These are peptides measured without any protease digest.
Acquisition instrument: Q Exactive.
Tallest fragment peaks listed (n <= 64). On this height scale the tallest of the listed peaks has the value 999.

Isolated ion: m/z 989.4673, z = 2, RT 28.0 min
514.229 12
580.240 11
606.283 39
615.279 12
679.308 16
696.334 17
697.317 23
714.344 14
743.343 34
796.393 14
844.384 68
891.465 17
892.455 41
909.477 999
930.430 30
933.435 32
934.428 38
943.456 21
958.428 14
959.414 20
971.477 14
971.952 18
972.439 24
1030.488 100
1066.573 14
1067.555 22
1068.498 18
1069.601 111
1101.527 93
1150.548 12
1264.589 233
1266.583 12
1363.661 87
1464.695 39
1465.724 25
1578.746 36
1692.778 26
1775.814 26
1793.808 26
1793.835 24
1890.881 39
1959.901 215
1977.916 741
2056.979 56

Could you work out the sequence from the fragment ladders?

With m/z 989.4673 and charge 2+, the precursor has a neutral mass of 1976.920 Da.

y ladder, read from the C-terminal end, beginning with water plus a proton (19.018):
y? 606.283: +587.265 = a gap, left open
y? 743.343: +137.060 = H
y? 844.384: +101.041 = T
y? 943.456: +99.072 = V
y? 1030.488: +87.032 = S
y? 1101.527: +71.039 = A
y? 1264.589: +163.062 = Y
y? 1363.661: +99.072 = V
y? 1464.695: +101.034 = T
y? 1578.746: +114.051 = N
y? 1692.778: +114.032 = N
y? 1793.835: +101.057 = T
y? 1890.881: +97.046 = P
Step from the final y ion to the whole peptide (MH+): 87.05 = S

b series | from N-terminus | start H+ (1.007):
b? 514.229: +513.222 = a gap, left open
b? 615.279: +101.050 = T
b? 714.344: +99.065 = V

Combined: SPTNNTVYASVTH[587.265 Da]. These steps give only the mass of each gap.

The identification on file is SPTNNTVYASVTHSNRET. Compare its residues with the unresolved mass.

SNRET weighs 587.266, for the gap of 587.265.
Whole peptide: calculated 1976.919 Da, measured 1976.920.

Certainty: 99%
Explained peaks: precursor = 1977.916, y11 = 1264.589, y9 = 1030.488, y10 = 1101.527, y12 = 1363.661, y7 = 844.384, y5 = 606.283, y17 = 1890.881, y13 = 1464.695, y14 = 1578.746, y6 = 743.343, b9-H2O = 930.430, y15 = 1692.778, y16-H2O = 1775.814, y16 = 1793.835, b7-NH3 = 697.317, y8 = 943.456, b7-H2O = 696.334, b7 = 714.344, b5 = 514.229, b6 = 615.279